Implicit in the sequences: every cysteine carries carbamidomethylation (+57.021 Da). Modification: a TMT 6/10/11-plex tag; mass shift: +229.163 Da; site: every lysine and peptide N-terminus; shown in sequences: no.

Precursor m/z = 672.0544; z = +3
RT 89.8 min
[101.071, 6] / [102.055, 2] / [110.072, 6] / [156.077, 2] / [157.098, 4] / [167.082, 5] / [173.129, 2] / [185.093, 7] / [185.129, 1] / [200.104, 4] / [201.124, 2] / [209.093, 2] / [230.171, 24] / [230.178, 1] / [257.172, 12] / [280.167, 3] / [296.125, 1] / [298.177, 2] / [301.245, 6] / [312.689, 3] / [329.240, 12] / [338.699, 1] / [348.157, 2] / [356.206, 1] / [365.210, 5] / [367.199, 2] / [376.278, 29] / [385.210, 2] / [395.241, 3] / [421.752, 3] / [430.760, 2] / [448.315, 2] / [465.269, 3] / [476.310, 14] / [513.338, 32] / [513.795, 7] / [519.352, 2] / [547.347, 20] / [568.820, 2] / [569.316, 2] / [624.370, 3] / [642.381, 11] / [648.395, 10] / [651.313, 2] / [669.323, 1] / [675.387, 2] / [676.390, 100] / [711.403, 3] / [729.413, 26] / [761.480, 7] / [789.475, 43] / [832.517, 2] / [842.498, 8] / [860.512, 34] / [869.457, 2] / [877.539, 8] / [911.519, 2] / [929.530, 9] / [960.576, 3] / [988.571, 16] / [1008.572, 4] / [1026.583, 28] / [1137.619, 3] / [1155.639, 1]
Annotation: {"y1 +K": 376.28, "y2 +H": 513.34, "y2 2+": 257.17, "y3 +E": 642.38, "y4 +S": 729.41, "y4 2+": 365.21, "y5 +L": 842.50, "y5 2+": 421.75, "y6 +S": 929.53, "y6 2+": 465.27, "y7 +P": 1026.58, "y7 2+": 513.80, "b1 +V": 329.24, "b2 +F": 476.31, "b3 +A": 547.35, "b4 +E": 676.39, "b5 +I": 789.48, "b6 +A": 860.51, "b7 +Q": 988.57, "y3-H2O": 624.37, "y3-H2O 2+": 312.69, "y4-H2O": 711.40, "y4-H2O 2+": 356.21, "y6-H2O": 911.52, "y7-H2O": 1008.57, "y8-NH3": 1137.62, "y8-H2O 2+": 568.82, "y8-NH3 2+": 569.32, "b9-NH3": 1155.64, "a1": 301.25, "a2": 448.32, "a3": 519.35, "a4": 648.40, "a5": 761.48, "a6": 832.52, "a7": 960.58, "internal PS-CO": 157.10, "internal PS-H2O": 167.08, "internal SL-CO": 173.13, "internal PS": 185.09, "internal IA": 185.13, "internal AQ": 200.10, "internal SL": 201.12, "internal PSL-H2O": 280.17, "internal PSL": 298.18, "internal FAE": 348.16, "internal AEIA": 385.21, "internal PSLSEH": 651.31, "imm Q": 101.07, "imm E": 102.06, "imm H": 110.07, "cleaved tag": 230.17}
Possible identities:
1. VFAEIAQPSLSEHK 99%
Mods: only the fixed ones
Bond coverage: 13 of 13
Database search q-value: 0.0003
Protein: Ferredoxin (Dhaf_3879, B8FSA7)
Protein's organism: Desulfitobacterium hafniense

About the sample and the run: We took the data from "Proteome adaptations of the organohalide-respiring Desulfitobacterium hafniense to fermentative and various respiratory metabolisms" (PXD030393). Sample: Desulfitobacterium hafniense DCB-2. The sample: strain: DCB-2; material: cells; extract: OFF-Gel peptide fraction; fraction: 05. The proteins underwent trypsin digestion. Fragmentation was carried out by HCD, with Orbitrap Fusion Lumos as the instrument.